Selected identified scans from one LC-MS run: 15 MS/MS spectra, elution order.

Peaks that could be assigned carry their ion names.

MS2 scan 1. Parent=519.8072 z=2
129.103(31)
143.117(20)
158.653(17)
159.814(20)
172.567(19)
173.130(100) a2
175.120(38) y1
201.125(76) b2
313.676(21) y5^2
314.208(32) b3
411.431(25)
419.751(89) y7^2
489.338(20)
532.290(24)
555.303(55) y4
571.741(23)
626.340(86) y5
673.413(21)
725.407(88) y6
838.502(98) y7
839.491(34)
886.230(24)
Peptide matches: {"TVIVAHKDR": "secure"}
Modified residues: none
Error: +1.6 ppm

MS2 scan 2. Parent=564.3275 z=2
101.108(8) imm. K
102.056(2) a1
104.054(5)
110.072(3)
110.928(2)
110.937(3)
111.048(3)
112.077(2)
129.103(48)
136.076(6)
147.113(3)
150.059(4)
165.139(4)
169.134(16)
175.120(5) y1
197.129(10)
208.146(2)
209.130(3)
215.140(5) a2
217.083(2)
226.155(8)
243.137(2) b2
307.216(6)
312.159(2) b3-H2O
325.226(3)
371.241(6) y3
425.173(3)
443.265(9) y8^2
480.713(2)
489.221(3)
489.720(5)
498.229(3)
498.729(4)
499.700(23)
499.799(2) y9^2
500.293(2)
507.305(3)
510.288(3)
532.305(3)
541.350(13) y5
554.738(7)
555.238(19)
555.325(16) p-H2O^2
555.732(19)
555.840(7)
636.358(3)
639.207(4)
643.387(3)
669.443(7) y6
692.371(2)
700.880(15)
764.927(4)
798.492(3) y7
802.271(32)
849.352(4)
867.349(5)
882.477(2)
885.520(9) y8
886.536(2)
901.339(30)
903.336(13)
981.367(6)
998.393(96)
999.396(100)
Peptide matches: {"ELSEKGIPVR": "probable"}
Modified residues: none
Error: +5.2 ppm

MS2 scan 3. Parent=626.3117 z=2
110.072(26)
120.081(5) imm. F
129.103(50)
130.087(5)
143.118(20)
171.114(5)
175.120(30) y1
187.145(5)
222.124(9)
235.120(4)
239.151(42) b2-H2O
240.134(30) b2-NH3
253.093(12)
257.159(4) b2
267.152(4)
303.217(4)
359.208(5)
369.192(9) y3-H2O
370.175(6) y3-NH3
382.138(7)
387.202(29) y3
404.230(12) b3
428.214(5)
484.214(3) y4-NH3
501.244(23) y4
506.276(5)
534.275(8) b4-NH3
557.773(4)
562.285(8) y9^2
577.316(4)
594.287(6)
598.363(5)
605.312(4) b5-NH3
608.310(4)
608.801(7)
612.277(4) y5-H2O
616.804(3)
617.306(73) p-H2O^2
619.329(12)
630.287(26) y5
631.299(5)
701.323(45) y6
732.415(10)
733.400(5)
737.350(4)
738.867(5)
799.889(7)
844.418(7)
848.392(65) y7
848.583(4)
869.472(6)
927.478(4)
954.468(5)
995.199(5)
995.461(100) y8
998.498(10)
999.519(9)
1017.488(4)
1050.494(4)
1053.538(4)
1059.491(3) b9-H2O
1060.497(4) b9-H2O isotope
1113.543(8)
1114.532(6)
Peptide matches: {"QKFFAENPDR": "secure"}
Modified residues: none
Error: +3.6 ppm
Likely interfering peptide: HDEHLALMER (2+, m/z 625.80): 253.093 (b2), 382.138 (b3), 619.329 (y5), 732.415 (y6), 869.472 (y7), 1113.543 (y9)

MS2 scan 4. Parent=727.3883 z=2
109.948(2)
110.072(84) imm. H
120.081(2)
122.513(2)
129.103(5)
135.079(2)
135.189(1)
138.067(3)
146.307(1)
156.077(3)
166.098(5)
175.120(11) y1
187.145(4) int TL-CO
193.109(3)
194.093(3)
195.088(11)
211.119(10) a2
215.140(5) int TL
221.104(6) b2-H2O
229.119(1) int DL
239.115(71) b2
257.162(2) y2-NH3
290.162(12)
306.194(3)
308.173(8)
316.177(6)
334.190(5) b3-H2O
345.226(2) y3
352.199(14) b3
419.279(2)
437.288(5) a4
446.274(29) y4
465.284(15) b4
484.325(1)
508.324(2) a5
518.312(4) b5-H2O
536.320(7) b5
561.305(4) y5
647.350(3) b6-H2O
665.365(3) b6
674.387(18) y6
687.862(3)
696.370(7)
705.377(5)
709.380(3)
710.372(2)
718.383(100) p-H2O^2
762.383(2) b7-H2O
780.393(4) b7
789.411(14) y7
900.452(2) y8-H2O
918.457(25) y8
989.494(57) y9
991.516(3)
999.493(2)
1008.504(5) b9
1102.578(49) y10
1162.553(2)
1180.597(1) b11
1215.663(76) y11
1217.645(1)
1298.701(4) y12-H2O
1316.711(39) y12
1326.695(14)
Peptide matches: {"HTLLAEDLDTAVR": "secure"}
Modified residues: none
Error: +3.3 ppm

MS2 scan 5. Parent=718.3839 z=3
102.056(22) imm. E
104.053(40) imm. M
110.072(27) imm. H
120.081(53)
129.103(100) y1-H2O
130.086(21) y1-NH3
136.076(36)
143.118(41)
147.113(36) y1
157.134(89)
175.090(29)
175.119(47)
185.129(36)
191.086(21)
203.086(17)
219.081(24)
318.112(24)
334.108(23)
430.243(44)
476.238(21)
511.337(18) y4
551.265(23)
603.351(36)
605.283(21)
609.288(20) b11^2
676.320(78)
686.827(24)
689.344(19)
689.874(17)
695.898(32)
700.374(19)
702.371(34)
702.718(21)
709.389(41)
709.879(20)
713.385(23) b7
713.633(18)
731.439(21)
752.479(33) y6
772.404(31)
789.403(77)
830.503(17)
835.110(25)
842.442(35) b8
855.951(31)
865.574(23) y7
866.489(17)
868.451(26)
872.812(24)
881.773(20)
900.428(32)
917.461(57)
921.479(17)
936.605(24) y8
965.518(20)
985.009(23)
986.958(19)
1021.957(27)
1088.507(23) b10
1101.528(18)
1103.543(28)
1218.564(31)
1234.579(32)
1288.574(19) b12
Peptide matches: {"SIRIAGDEMDEAIIQHVKK": "probable"}
Modified residues: none
Error: -0.5 ppm
Likely interfering peptide: M[Oxidation]ADWQIAEEAEK (2+, m/z 718.82): 219.081 (b2), 334.108 (b3), 476.238 (y4), 605.283 (y5), 676.320 (y6), 789.403 (y7), 917.461 (y8), 1103.543 (y9), 1218.564 (y10)

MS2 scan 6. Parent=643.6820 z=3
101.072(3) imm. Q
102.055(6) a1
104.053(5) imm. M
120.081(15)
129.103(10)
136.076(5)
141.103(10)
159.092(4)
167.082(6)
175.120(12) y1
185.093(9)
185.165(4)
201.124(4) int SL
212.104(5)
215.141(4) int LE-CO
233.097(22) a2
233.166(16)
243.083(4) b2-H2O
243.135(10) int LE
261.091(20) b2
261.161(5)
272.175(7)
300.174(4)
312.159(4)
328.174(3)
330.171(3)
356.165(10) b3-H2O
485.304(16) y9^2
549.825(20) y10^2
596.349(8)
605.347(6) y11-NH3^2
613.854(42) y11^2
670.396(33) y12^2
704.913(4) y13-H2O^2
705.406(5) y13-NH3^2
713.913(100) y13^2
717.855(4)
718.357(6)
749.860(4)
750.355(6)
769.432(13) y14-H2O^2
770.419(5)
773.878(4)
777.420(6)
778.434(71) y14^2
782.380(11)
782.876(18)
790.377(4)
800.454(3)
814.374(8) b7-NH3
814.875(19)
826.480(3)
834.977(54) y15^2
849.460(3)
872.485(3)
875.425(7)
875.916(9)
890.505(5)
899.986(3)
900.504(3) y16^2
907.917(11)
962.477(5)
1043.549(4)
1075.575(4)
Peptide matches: {"EMLESLQEGQVVRGVVR": "secure"}
Modified residues: none
Error: +4.8 ppm

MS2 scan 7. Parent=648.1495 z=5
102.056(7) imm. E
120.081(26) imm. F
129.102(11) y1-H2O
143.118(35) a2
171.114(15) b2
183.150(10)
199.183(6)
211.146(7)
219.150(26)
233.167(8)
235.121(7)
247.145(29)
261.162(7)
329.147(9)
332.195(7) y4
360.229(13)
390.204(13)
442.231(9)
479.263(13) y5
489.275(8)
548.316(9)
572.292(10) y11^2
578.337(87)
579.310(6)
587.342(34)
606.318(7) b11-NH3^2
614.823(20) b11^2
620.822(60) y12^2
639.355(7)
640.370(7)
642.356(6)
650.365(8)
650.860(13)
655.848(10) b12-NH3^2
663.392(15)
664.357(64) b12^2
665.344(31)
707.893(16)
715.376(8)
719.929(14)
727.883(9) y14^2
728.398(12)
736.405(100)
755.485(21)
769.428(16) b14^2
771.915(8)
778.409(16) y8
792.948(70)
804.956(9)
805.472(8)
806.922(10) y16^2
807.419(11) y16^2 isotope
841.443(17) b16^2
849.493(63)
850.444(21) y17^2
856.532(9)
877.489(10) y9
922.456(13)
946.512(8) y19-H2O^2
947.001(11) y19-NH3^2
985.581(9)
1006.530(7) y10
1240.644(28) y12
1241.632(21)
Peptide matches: {"GIEDAKKNMIQVPLSGTTIPHEVIGEFGAGK": "probable"}
Modified residues: none
Error: +6.2 ppm

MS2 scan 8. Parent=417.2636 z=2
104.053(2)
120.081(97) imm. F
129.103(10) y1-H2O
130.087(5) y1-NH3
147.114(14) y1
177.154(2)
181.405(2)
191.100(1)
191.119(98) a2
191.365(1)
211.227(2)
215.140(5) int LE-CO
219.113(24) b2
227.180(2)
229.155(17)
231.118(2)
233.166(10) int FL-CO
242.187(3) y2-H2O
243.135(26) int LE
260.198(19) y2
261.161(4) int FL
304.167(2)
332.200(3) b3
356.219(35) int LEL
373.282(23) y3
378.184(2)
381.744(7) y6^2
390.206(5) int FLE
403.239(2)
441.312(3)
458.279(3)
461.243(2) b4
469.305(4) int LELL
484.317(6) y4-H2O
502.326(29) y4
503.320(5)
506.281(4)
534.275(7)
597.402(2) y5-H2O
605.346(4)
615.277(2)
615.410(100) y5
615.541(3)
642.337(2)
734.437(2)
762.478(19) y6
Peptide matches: {"AFLELLK": "secure"}
Modified residues: none
Error: +8.2 ppm

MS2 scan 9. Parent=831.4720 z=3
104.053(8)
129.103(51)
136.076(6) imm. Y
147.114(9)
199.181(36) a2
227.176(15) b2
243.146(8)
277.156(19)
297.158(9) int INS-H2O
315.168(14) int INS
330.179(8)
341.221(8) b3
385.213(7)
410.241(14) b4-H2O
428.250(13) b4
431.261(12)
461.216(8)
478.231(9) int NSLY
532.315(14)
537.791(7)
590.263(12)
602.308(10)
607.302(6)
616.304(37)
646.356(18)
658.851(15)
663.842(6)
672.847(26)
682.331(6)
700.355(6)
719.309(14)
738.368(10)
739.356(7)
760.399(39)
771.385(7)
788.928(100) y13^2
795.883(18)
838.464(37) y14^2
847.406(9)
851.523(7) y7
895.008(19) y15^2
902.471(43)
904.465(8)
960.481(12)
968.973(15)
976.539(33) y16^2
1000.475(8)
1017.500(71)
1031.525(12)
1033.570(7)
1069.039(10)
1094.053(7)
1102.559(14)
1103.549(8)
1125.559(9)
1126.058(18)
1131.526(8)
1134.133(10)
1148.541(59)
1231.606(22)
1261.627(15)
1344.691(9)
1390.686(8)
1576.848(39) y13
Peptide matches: {"LINSLYIVPEELEQHNLKLAR": "probable"}
Modified residues: none
Error: +5.7 ppm
Likely interfering peptide: GGKSMEEKLAAEIMDAANNTGGAVK (3+, m/z 831.41): 147.114 (y1), 243.146 (b3), 330.179 (b4), 431.261 (y5), 461.216 (b5), 532.315 (y6), 590.263 (b6), 646.356 (y7), 719.309 (b7), 760.399 (y8), 847.406 (b8), 902.471 (y10), 960.481 (b9), 1017.500 (y11), 1031.525 (b10), 1102.559 (b11), 1148.541 (y12), 1231.606 (b12), 1261.627 (y13), 1344.691 (b13)

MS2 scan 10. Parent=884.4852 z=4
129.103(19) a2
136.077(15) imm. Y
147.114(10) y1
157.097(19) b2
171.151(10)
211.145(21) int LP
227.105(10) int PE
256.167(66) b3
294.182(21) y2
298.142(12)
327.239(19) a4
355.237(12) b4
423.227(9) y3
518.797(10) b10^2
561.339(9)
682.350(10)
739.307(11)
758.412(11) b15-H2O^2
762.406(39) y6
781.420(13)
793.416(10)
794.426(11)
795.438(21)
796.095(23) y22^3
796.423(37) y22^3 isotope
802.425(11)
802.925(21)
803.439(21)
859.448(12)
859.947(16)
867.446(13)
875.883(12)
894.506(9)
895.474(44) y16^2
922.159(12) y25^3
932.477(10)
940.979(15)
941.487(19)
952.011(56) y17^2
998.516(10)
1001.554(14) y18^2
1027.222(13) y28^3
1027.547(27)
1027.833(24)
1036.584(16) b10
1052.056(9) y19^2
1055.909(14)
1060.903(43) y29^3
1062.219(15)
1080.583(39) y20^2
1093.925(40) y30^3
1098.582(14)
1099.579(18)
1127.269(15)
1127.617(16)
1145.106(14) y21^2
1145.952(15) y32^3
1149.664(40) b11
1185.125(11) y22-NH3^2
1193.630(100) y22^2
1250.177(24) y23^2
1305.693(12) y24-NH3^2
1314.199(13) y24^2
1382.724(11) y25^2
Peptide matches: {"VGVVTTTLHQLPEGTVLGVRGPLGNNYPIEEFK": "secure"}
Modified residues: none
Error: +6.6 ppm

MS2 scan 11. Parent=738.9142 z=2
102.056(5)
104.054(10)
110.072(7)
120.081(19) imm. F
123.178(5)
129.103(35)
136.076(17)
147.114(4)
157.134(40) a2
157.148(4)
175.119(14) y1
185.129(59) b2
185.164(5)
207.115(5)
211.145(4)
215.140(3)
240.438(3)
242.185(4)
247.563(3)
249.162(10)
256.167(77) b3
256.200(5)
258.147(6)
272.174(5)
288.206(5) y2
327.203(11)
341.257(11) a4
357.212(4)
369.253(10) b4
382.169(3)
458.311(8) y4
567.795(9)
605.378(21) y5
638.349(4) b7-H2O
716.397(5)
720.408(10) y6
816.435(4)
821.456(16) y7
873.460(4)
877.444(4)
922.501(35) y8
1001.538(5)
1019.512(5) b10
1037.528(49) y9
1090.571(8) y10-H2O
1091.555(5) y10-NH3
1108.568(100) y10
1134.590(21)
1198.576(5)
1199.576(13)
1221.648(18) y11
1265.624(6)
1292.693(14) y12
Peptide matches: {"ALAIADTTDFGILR": "probable"}
Modified residues: none
Error: +10.5 ppm

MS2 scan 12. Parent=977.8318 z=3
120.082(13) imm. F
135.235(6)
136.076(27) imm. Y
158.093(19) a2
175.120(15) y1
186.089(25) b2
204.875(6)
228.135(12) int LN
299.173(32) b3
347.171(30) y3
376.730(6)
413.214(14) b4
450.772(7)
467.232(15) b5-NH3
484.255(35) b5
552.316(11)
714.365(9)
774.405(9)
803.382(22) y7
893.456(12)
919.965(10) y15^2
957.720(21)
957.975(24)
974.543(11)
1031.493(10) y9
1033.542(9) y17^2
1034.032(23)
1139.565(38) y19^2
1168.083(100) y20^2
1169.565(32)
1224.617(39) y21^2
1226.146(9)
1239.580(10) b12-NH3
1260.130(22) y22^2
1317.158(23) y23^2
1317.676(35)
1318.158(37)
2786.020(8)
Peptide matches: {"NALNALGPDNIYERVFIVEPLMDGDR": "probable"}
Modified residues: none
Error: +4.7 ppm

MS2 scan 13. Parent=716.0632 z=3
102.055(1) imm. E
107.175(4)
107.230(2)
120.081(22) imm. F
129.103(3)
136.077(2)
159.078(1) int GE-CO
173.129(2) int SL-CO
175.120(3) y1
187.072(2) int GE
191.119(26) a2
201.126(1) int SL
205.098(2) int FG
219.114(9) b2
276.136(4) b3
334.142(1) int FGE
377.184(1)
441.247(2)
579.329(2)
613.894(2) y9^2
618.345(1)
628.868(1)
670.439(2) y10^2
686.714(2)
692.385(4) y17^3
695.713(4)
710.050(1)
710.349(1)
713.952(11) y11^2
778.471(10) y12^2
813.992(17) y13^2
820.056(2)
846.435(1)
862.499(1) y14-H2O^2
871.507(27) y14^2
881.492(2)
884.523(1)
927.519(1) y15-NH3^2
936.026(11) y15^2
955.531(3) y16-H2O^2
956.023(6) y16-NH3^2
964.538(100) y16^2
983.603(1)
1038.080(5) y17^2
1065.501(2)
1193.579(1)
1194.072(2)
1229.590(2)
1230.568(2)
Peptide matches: {"AFGEDAESLLLRWKELIR": "secure"}
Modified residues: none
Error: +4.4 ppm

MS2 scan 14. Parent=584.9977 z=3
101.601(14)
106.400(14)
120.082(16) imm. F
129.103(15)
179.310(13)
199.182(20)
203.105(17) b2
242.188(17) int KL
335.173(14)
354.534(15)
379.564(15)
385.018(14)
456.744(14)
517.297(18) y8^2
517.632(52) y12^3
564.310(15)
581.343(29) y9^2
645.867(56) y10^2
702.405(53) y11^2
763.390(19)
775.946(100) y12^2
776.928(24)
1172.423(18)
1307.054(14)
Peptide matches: {"TTFLEKLIAEFERR": "probable"}
Modified residues: none
Error: +8.1 ppm

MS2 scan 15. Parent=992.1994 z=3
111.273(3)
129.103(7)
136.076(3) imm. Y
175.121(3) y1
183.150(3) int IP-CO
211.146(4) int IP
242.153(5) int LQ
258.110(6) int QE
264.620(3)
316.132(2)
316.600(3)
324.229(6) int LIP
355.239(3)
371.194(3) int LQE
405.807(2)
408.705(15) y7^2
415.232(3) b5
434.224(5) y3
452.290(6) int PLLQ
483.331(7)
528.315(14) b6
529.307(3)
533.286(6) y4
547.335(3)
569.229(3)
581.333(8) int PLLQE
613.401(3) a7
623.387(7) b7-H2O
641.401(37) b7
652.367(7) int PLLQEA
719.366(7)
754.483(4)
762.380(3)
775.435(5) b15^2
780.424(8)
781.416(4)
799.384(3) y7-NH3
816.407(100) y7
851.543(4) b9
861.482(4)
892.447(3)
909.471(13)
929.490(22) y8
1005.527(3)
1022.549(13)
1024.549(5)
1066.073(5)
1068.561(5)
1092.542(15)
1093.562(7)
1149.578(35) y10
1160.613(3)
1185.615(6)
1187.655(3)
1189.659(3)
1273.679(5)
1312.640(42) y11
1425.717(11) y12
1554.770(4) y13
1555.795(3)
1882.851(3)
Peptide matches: {"GTKGALIPLLQEAQEIYGYLPGEVMQR": "secure"}
Modified residues: none
Error: +4.4 ppm

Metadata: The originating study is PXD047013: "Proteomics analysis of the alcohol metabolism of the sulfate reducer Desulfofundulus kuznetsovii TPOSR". Taxonomy: Desulfofundulus sp. TPOSR. Sample details: strain: TPOSR (DSM 110707); genome: GCF_011393055.1; material: cells; treatment: lactate (20 mM) as electron donor; time: mid-exponential phase. Proteins were subjected to digestion with trypsin. Fragmentation was carried out by HCD, with Orbitrap Exploris 480 as the instrument.